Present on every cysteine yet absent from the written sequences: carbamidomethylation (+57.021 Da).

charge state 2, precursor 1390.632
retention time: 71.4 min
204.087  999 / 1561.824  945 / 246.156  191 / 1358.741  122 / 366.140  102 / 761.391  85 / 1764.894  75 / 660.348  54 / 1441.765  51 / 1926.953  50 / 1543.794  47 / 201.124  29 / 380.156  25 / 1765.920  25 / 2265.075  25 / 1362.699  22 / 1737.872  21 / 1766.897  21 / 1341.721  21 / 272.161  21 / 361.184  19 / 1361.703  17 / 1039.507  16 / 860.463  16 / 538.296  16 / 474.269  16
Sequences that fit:
#1 TVALN[+1419.5022]VTWIDAR via the M+2 peak	90%
Elemental formula: C115H188N20O58 | Backbone bonds with an ion: 8 of 11 | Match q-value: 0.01 | Neutral mass: 2779.249 Da (M+2 peak)
What each peak is: 246.16 [y2], 361.18 [y3], 474.27 [y4], 660.35 [y5], 761.39 [y6], 860.46 [y7], 201.12 [b2], 272.16 [b3], 204.09 [ox HexNAc], 366.14 [ox HexHexNAc], 1358.74 [Y0], 1561.82 [Y1], 1764.89 [Y2], 1926.95 [Y3]

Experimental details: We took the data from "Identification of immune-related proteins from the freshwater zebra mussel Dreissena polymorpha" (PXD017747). Sample origin: Dreissena polymorpha. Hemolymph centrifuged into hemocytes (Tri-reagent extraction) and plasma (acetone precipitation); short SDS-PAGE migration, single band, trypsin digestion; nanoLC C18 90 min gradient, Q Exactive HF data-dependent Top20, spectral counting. Digestion was done with trypsin. The instrument in this experiment was Q Exactive HF.